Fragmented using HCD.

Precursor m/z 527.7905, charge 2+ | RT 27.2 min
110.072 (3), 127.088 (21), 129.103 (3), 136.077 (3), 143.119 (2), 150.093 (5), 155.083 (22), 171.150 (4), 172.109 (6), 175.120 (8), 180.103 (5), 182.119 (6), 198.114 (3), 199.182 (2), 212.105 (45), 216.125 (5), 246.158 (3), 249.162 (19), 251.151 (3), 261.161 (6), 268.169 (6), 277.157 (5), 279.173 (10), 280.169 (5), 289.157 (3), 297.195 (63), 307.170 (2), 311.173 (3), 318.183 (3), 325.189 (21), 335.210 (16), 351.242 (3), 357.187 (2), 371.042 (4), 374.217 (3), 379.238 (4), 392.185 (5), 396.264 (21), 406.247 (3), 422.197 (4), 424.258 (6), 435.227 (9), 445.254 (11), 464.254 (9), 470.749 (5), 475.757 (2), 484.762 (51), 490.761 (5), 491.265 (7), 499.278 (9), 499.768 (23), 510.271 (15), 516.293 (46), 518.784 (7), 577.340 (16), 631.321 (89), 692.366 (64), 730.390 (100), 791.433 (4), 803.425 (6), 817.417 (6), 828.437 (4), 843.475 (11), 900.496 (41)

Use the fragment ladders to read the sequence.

At charge 2+, a precursor m/z of 527.7905 gives a neutral mass of 1053.566 Da.

y ladder (C-terminus first), start = water + proton (19.018):
y1 175.120: +156.102 = R
y2 246.158: +71.038 = A
y3 374.217: +128.059 = Q
y4 445.254: +71.037 = A
y5 516.293: +71.039 = A
y6 631.321: +115.028 = D
y7 730.390: +99.069 = V
y8 843.475: +113.085 = L/I
y9 900.496: +57.021 = G
MH+ - last y ion: 154.08 = tentatively G + P, order unknown

b ladder from the N-terminus, baseline proton = 1.007:
b2 155.083: +154.076 = tentatively G + P, order unknown
b3 212.105: +57.022 = G
b4 325.189: +113.084 = L/I
b5 424.258: +99.069 = V

That gives (154.076 Da)GLVDAAQAR; these steps do not settle the rest. L stands for leucine or isoleucine, which have the same mass.

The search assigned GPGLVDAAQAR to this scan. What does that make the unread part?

- GP: calculated 154.074, observed 154.076
The peptide's calculated mass is 1053.557 Da.

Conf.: near certain, 99%
Fragment ions: 127.088: a2; 155.083: b2; 175.120: y1; 212.105: b3; 246.158: y2; 268.169: PGL internal; 297.195: a4; 325.189: b4; 357.187: y3-NH3; 374.217: y3; 396.264: a5; 406.247: b5-H2O; 424.258: b5; 445.254: y4; 490.761: y10-NH3²⁺; 499.278: y10²⁺; 516.293: y5; 518.784: parent-H2O²⁺; 631.321: y6; 730.390: y7; 843.475: y8; 900.496: y9